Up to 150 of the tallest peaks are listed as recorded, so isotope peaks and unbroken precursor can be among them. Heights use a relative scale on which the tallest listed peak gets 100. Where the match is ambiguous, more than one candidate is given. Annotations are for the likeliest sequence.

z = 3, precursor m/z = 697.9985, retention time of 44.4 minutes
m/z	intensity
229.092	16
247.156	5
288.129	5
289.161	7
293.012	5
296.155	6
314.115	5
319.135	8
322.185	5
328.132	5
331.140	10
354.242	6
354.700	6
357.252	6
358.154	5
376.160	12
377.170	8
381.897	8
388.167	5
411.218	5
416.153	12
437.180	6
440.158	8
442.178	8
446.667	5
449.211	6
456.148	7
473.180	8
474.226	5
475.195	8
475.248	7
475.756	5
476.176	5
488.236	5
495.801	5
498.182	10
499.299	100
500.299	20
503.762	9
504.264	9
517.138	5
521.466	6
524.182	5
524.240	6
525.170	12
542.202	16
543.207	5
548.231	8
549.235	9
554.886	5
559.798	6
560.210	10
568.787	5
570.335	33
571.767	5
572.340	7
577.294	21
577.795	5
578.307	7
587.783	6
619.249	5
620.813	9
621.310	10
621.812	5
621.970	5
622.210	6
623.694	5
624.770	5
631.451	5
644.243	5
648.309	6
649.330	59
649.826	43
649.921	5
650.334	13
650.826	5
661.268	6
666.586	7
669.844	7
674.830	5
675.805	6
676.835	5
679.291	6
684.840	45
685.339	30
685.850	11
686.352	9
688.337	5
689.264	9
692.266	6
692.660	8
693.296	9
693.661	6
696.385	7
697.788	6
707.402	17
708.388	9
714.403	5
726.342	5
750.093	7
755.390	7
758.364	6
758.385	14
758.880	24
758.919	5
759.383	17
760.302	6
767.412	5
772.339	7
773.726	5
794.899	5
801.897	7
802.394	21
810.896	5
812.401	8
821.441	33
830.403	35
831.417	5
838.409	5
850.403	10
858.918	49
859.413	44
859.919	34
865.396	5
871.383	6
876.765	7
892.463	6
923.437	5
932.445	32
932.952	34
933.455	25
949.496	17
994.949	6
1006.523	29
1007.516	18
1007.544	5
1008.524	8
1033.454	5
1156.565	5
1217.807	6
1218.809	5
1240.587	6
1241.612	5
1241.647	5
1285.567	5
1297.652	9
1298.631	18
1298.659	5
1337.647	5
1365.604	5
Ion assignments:
y(5)	499.299
y(6)	570.335
y(7)	707.402
y(9)	821.441
y(9)++	411.218
y(10)	892.463
y(11)	949.496
y(11)++	475.248
y(12)	1006.523
y(12)++	503.762
y(13)++	577.294
y(14)++	620.813
y(15)	1297.652
y(15)++	649.330
y(16)++	684.840
y(17)++	758.385
y(18)++	801.897
y(19)++	830.403
y(20)++	858.918
y(21)++	932.445
y(21)+++	621.970
b(2)	229.092
b(3)	376.160
y(13)-NH3++	568.787
y(20)-NH3++	850.403
y(21)-H2O++	923.437
b(3)-H2O	358.154
b(4)-NH3	416.153
b(5)-NH3	473.180
b(6)-NH3	560.210
y(5) 13C	500.299
y(12)++ 13C	504.264
y(13)++ 13C	577.795
y(14)++ 13C	621.310
y(14)++ 13C2	621.812
y(15)++ 13C	649.826
y(15)++ 13C2	650.334
y(16)++ 13C	685.339
y(17)++ 13C	758.880
y(17)++ 13C2	759.383
y(20)++ 13C	859.413
y(20)++ 13C2	859.919
y(21)++ 13C	932.952
y(21)++ 13C2	933.455
y(15) 13C	1298.659
First choice: (cam)-GNFGGSFAGSFGGAGGHAPGVAR
ID confidence: 0.60
Also possible: none
Observed mass: 2090.974 Da

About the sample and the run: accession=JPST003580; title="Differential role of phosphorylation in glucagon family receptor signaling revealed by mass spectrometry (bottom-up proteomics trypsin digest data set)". Derived from Homo sapiens. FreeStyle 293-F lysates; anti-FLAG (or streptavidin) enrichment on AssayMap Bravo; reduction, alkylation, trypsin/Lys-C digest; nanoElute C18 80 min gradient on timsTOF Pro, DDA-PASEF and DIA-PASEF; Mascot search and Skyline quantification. Conditions of this sample: strain: FreeStyle 293-F; material: cells; treatment: biotinylated GCGR antagonist; dose: 1 µM; time: 10 min. The sample was digested using trypsin.